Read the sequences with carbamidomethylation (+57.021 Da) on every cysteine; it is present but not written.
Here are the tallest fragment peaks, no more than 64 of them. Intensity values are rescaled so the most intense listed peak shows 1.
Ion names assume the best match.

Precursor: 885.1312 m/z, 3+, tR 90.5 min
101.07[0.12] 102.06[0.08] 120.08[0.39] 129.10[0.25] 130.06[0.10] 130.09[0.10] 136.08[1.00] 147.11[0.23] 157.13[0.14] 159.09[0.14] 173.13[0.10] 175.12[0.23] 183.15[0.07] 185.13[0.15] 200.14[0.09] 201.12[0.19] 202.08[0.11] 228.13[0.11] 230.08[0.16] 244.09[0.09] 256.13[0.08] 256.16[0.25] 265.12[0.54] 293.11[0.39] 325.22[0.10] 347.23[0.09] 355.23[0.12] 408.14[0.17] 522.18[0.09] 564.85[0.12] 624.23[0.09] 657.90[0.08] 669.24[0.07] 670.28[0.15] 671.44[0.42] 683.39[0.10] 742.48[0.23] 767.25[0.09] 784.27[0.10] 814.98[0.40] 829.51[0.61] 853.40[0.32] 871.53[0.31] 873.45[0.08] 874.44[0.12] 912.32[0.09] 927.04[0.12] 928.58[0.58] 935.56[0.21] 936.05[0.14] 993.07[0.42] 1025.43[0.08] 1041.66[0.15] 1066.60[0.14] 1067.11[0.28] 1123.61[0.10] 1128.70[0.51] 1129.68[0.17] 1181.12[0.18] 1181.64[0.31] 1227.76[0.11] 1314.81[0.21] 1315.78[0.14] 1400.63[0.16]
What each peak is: 136.08 is Y immonium, 829.51 is y8, 928.58 is y9, 265.12 is a2, 1128.70 is y11, 671.44 is y6, 993.07 is y19^2+, 814.98 is y16^2+, 293.11 is b2, 120.08 is F immonium, 871.53 is y17^2+, 129.10 is y1-H2O, 147.11 is y1, 742.48 is y7, 935.56 is y18^2+, 1314.81 is y13, 201.12 is internal LS, 1181.12 is y22^2+, 408.14 is b3, 230.08 is internal DN, 1041.66 is y10, 1066.60 is y20^2+, 101.07 is Q immonium, 927.04 is y18-NH3^2+, 564.85 is y11^2+, 202.08 is internal SN, 1227.76 is y12, 228.13 is internal NL, 1123.61 is y21^2+, 784.27 is b6, 130.09 is y1-NH3, 325.22 is internal PVK, 173.13 is internal LS-CO, 200.14 is internal NL-CO, 347.23 is y3, 912.32 is b7, 244.09 is internal DQ, 522.18 is b4, 767.25 is b6-NH3, 102.06 is E immonium, 1025.43 is b8, 657.90 is y13^2+, 256.13 is internal SAP, 669.24 is b5
Peptide call: YEDNFDQLSNLSVSIVSAPVKSIK, 99%
Modifications: none
Molecular formula: C118H189N29O40
Error: +2.7 ppm
Bonds covered: 17 of 23
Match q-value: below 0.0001
Observed mass: 2652.372 Da
Residues whose order the peaks leave open: Y1-E2, S9-L11, P19-K21, S22-I23

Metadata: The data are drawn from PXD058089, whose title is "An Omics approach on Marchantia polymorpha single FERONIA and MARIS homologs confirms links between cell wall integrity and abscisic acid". Source species: Marchantia polymorpha. The proteins had been digested by trypsin. MS instrument: Q Exactive Plus | fragmentation: HCD.